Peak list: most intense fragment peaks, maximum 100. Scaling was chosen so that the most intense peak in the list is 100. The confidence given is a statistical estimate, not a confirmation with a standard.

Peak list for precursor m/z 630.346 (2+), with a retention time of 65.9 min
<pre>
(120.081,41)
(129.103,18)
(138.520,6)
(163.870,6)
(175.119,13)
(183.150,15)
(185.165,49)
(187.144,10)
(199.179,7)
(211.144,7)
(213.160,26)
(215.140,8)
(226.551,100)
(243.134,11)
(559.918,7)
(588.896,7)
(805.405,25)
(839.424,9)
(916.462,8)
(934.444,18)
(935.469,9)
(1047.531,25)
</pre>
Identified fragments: y1 at 175.12, a2 at 185.17, b2 at 213.16, y7 at 805.41, y8 at 934.44, y9 at 1047.53
Matches:
- VLLESLDDVTR (probable, 90%)
Intensity explained: 37% | Bonds covered: 4 of 10 | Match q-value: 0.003 | Precursor neutral mass: 1258.677 Da | Order not shown by the fragments: V1-L2, S5-T10

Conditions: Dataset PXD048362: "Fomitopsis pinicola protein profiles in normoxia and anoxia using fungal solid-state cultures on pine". The sample is from Fomitopsis pinicola. The peptides result from digestion with trypsin. For these measurements the instrument was Orbitrap Exploris 480.